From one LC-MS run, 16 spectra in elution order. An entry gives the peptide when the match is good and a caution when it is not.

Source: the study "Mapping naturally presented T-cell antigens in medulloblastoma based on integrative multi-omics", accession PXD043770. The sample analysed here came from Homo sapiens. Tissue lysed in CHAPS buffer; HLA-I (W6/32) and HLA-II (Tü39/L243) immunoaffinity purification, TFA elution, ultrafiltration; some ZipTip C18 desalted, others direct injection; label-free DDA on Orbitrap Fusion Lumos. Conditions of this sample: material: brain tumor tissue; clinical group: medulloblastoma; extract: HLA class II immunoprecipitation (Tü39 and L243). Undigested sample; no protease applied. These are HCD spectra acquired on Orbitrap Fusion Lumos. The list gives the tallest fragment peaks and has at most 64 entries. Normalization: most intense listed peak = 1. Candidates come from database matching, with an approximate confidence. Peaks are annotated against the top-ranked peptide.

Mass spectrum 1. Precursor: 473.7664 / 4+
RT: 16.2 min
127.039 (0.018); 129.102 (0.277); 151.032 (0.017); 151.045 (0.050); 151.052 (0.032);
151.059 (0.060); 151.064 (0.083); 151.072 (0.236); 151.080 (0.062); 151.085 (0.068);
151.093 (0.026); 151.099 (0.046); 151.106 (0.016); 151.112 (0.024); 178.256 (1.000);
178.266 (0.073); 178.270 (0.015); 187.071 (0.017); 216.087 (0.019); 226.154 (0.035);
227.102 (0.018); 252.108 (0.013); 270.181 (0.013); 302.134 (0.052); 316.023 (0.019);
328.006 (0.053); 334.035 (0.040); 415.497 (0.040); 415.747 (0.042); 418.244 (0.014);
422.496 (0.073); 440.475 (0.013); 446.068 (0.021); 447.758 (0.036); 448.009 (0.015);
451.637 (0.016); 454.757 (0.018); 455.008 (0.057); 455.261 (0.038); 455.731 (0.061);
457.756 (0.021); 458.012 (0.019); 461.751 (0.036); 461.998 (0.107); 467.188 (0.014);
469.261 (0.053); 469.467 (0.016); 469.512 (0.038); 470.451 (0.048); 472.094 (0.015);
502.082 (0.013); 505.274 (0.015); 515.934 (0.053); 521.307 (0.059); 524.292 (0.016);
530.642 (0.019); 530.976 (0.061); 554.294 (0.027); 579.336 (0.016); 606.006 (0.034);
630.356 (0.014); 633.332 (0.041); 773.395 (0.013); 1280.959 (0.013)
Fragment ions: no ion series assigned
Top candidate: no reliable match

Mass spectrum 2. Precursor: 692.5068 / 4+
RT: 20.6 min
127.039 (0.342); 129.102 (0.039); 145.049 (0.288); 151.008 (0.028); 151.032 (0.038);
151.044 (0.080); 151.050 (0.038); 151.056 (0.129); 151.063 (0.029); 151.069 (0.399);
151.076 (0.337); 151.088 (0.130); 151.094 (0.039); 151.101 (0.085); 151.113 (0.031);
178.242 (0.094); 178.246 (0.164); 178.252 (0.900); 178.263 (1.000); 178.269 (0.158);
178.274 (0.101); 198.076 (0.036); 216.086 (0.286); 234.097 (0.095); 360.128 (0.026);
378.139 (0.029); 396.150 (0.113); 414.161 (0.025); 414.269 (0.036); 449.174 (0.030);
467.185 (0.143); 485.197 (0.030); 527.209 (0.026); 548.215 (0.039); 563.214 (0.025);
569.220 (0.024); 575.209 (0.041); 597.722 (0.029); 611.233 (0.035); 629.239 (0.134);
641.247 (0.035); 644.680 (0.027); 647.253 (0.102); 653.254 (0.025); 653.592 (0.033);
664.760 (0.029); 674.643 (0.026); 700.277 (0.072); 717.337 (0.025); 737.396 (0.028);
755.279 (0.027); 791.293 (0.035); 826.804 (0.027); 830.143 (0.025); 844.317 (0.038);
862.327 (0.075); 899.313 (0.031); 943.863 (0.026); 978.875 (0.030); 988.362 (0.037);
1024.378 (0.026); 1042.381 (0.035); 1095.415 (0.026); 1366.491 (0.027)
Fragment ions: no ion series assigned
Top candidate: unassigned

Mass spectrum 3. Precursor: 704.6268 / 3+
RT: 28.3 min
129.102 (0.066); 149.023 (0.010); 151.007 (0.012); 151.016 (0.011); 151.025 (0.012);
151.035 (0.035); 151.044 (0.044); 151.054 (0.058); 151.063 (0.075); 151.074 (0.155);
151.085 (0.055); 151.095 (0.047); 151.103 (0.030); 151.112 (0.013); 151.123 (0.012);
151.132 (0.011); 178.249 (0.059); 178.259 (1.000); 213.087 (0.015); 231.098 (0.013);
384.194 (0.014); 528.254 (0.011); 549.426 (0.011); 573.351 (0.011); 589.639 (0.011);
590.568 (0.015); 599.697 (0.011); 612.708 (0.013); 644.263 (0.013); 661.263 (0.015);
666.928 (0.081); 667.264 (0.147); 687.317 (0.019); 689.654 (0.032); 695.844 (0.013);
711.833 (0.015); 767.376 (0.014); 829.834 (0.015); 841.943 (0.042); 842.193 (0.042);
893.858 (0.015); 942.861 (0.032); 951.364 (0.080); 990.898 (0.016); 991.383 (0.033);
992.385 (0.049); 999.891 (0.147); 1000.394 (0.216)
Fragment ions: no ion series assigned
Top candidate: no reliable match

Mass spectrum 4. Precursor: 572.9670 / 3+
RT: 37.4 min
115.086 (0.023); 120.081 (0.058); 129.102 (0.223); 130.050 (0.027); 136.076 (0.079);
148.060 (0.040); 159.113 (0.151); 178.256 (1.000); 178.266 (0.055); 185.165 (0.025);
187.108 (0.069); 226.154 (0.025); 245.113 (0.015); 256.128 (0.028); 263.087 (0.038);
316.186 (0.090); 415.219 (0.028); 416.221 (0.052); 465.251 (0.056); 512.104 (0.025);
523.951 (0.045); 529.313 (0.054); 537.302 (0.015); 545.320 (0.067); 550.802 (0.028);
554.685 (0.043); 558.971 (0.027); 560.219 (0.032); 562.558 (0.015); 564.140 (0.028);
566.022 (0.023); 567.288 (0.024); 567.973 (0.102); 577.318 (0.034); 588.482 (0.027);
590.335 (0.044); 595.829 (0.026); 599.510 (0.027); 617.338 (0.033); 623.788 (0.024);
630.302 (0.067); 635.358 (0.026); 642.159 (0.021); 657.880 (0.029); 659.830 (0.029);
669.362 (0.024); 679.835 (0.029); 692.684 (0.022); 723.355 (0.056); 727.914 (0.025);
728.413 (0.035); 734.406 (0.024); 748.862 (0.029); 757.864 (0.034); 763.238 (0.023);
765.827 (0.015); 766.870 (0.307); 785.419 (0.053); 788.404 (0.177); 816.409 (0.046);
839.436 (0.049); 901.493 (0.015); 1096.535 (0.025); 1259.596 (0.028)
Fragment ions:
m/z 148.060: y1
m/z 263.087: y2
m/z 560.219: y5
m/z 816.409: y7
m/z 465.251: y8++
m/z 545.320: b5
m/z 788.404: b7
m/z 901.493: b8
m/z 727.914: b13++
m/z 785.419: b14++
m/z 130.050: y1-H2O
m/z 567.288: precursor-NH3+++
m/z 120.081: imm. F
m/z 728.413: b13++ isotope
Top candidate: GRALFQDIKKPAEDE
Reliability: good, 90%

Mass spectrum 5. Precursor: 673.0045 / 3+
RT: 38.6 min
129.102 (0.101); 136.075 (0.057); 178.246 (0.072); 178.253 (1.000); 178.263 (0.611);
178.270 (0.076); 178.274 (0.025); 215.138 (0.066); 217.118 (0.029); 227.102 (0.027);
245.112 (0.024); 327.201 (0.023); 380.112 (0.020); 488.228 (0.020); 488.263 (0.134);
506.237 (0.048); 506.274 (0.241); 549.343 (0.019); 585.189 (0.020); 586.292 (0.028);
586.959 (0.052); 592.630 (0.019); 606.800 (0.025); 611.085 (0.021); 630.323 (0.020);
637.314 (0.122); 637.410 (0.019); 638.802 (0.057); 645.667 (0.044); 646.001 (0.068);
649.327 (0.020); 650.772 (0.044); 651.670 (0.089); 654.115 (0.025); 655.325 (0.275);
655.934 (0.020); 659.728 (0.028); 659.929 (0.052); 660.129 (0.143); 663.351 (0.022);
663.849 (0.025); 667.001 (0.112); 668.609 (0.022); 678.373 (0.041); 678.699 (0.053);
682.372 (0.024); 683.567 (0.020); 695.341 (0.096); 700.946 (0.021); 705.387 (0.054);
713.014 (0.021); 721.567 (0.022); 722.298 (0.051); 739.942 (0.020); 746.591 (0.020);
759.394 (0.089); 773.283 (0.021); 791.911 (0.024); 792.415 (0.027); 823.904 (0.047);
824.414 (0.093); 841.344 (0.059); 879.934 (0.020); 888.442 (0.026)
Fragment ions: no ion series assigned
Top candidate: unknown

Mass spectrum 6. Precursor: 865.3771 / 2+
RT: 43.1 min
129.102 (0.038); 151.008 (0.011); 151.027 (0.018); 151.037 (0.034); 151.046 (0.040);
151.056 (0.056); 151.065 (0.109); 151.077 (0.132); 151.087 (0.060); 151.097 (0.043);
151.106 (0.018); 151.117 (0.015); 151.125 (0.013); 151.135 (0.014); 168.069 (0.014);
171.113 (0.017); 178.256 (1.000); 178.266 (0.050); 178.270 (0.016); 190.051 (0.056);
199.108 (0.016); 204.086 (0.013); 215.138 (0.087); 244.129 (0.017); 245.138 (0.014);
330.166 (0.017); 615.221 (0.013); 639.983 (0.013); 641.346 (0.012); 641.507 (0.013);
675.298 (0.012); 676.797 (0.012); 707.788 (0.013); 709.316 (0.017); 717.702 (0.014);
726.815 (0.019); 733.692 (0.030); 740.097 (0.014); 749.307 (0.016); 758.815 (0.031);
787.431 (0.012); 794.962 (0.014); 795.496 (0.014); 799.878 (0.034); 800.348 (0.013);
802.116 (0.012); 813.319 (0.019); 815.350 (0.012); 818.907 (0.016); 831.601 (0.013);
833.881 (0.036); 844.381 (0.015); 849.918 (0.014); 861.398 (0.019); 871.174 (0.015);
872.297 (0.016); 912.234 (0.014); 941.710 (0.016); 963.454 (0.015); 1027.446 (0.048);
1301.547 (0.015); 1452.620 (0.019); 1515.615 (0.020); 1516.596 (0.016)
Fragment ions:
m/z 215.138: y2
m/z 330.166: y3
m/z 1027.446: y9
m/z 199.108: b2
m/z 800.348: b8
m/z 1515.615: b14
m/z 963.454: y9-CH4SO
m/z 749.307: b14-H2O++
m/z 171.113: a2
Top candidate: TPGSSSWPTHSQM(+15.99)DPV
Reliability: tentative, 40%

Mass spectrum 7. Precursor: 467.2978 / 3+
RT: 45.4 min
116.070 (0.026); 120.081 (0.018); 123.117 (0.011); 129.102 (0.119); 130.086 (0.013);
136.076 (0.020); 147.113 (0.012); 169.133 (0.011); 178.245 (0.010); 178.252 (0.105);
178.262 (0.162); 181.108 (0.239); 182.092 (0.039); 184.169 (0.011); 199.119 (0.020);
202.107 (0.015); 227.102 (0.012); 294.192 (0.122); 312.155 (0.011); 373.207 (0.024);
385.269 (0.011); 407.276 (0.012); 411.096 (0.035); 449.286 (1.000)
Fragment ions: no ion series assigned
Top candidate: no confident match

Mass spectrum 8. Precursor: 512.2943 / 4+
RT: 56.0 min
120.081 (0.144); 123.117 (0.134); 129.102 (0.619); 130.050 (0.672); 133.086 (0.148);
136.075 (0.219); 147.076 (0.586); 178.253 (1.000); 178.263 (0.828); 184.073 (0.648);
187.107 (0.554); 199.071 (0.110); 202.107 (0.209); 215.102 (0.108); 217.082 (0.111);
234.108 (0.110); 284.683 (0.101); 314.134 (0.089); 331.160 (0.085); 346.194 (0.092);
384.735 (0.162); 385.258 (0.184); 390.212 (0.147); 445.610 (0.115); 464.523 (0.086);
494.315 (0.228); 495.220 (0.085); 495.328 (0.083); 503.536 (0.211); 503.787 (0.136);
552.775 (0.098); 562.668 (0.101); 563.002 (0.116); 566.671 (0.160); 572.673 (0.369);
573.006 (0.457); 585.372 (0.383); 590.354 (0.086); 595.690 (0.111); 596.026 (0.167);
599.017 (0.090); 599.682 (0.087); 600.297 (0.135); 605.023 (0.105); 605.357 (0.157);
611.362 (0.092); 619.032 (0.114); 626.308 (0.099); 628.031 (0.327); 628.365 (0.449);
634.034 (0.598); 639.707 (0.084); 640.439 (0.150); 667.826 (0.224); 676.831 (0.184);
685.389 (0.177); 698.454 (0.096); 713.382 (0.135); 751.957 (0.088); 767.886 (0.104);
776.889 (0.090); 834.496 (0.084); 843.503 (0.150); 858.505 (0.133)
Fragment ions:
m/z 147.076: y1
m/z 234.108: y2
m/z 331.160: y3
m/z 858.505: y8
m/z 611.362: y16+++
m/z 215.102: b2
m/z 600.297: b5
m/z 713.382: b6
m/z 572.673: b15+++
m/z 605.023: b16+++
m/z 634.034: b17+++
m/z 130.050: y1-NH3
m/z 217.082: y2-NH3
m/z 314.134: y3-NH3
m/z 187.107: a2
m/z 685.389: a6
m/z 385.258: int AKKG
m/z 136.075: imm. Y
m/z 573.006: b15+++ isotope
m/z 605.357: b16+++ isotope
Top candidate: DVKEQIYKLAKKGLTPSQ
Reliability: good, 90%

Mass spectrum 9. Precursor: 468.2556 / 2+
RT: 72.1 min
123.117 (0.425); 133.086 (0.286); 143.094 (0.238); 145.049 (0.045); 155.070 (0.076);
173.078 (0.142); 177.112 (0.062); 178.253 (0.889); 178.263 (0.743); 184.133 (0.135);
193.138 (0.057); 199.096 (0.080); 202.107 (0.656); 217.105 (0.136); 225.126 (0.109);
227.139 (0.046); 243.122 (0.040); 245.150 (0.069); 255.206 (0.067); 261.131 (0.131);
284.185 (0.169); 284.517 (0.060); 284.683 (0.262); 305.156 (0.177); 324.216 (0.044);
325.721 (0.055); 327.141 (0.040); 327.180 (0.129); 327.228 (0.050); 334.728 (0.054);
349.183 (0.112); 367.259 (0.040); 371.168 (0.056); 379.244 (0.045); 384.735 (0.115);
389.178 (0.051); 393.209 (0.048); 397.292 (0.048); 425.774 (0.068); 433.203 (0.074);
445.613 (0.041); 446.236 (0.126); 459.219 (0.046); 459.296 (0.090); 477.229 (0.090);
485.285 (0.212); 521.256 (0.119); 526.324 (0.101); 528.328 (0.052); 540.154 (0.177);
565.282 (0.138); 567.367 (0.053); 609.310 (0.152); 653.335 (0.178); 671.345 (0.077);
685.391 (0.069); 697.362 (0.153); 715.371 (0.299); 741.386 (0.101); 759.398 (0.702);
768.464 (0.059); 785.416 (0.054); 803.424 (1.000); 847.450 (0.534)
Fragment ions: no ion series assigned
Top candidate: unidentified

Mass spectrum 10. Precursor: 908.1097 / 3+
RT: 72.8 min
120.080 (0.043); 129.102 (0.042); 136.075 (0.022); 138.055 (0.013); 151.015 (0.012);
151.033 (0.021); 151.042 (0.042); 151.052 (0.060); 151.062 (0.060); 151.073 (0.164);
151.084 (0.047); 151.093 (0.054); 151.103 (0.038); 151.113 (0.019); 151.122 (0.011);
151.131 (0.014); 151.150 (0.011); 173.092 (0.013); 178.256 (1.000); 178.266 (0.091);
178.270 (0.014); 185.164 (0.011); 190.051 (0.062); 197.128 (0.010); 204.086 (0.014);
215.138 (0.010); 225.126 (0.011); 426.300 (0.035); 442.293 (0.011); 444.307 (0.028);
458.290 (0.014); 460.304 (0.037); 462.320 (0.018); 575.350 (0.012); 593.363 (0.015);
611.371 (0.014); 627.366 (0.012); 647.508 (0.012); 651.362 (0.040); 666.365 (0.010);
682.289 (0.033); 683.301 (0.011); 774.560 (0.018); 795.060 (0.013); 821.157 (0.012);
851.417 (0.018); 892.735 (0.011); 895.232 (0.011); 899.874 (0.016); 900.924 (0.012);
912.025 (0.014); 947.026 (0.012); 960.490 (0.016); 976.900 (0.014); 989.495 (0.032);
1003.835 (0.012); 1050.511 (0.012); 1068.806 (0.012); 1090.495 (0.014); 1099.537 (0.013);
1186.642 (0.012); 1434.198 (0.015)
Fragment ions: no ion series assigned
Top candidate: none found

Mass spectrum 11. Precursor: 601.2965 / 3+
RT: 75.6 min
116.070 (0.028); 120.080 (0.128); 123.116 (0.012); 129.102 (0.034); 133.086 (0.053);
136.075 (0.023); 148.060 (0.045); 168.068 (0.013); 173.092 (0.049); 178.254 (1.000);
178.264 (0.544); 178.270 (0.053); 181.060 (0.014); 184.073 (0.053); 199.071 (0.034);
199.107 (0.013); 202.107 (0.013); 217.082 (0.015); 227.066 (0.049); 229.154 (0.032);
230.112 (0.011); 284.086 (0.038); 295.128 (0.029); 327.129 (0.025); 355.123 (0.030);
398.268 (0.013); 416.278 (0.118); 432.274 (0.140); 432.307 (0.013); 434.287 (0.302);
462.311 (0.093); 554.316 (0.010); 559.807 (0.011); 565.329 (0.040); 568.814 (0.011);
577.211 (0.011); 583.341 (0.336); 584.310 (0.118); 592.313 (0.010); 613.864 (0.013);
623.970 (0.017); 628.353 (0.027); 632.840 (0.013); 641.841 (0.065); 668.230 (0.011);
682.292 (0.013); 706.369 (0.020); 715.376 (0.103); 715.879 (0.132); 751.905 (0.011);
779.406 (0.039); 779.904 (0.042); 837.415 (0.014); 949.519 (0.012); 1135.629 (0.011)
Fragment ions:
m/z 148.060: y1
m/z 295.128: y2
m/z 641.841: y10++
m/z 715.376: y11++
m/z 779.406: y13++
m/z 632.840: y10-H2O++
m/z 706.369: y11-H2O++
m/z 227.066: b2-H2O
m/z 284.086: b3-H2O
m/z 355.123: b4-H2O
m/z 217.082: a2
m/z 120.080: imm. F
m/z 715.879: y11++ isotope
m/z 779.904: y13++ isotope
Top candidate: EDGAFSFVRKLQEFE
Reliability: good, 90%

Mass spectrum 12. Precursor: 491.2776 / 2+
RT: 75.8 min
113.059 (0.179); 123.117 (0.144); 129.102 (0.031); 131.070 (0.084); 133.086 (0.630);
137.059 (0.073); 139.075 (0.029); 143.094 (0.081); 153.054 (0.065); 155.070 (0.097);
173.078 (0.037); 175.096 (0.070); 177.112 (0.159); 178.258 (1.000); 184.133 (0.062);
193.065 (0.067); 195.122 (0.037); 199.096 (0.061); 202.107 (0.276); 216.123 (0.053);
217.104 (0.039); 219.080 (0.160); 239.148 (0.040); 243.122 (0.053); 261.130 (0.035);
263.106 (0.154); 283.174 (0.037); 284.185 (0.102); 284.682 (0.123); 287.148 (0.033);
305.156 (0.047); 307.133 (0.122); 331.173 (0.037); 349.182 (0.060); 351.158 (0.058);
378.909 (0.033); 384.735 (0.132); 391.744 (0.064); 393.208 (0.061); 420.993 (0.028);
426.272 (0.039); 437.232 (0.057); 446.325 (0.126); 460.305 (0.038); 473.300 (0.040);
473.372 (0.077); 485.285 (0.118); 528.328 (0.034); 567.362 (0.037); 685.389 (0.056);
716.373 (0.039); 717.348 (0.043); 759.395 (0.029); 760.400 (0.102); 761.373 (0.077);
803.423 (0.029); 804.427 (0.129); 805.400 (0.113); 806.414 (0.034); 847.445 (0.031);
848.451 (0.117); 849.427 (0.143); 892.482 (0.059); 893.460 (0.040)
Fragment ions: no ion series assigned
Top candidate: no confident match

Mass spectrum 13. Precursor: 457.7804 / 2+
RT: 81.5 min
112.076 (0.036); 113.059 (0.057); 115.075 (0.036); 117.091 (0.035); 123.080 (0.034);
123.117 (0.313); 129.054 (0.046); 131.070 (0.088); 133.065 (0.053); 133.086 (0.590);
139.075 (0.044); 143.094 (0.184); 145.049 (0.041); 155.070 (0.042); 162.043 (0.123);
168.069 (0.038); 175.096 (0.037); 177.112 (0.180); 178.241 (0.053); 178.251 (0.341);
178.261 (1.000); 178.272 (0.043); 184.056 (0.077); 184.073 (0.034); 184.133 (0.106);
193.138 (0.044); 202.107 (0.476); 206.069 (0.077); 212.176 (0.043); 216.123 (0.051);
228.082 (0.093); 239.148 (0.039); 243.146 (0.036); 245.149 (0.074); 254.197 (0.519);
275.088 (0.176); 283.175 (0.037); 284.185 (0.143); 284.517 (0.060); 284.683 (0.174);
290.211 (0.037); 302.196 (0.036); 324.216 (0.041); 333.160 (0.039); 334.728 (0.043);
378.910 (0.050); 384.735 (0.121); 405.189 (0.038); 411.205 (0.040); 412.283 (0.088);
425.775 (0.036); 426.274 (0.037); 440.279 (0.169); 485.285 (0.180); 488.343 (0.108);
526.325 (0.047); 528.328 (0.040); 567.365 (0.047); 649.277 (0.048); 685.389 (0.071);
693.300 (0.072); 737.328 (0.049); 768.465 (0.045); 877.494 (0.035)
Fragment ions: no ion series assigned
Top candidate: no confident match

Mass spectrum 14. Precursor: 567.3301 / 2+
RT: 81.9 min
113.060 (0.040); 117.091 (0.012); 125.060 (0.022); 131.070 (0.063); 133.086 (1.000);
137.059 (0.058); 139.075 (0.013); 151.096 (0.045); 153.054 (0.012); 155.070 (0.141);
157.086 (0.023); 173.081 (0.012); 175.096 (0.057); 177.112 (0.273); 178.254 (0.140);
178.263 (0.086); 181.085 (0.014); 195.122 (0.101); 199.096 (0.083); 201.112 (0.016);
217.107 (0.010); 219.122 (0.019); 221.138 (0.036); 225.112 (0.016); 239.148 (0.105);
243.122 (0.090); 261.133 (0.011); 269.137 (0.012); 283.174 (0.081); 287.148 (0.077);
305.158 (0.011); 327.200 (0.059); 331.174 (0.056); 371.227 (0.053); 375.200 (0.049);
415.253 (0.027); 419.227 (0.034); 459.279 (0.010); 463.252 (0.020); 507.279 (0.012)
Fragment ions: no ion series assigned
Top candidate: no confident match

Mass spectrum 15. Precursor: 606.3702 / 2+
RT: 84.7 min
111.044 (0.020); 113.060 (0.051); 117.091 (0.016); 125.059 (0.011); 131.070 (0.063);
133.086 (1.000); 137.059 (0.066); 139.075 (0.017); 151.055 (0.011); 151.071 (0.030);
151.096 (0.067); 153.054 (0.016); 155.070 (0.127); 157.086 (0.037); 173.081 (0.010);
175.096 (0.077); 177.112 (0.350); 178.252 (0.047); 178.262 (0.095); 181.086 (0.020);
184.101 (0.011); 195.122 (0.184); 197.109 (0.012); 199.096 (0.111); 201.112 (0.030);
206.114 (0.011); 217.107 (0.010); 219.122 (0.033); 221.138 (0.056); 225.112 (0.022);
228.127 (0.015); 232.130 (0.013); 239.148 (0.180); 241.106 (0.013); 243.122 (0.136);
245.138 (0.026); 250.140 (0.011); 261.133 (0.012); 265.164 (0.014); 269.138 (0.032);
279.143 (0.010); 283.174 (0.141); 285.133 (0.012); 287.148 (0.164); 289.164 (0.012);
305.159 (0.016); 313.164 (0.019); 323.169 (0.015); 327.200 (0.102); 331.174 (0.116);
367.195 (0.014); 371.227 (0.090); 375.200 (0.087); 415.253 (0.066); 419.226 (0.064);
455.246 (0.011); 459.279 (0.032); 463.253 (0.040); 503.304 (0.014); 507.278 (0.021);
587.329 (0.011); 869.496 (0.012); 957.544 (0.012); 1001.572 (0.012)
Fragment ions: no ion series assigned
Top candidate: no peptide assigned

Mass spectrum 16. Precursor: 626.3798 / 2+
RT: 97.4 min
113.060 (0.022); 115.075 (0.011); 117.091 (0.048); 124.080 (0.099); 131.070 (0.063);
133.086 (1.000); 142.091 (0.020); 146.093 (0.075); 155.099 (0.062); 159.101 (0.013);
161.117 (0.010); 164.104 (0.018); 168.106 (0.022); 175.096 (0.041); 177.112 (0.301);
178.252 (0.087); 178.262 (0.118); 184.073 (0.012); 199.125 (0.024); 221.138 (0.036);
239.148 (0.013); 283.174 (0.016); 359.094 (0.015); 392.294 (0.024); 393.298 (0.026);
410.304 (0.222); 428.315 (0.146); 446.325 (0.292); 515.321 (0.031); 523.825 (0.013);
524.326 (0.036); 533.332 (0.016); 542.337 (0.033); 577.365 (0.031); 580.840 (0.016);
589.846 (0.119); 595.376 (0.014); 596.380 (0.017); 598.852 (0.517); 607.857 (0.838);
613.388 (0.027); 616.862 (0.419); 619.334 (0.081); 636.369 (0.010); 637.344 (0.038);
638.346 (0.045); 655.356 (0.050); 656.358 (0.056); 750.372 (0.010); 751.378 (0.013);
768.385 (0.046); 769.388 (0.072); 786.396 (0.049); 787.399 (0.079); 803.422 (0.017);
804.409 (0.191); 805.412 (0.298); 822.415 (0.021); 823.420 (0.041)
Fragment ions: no ion series assigned
Top candidate: none found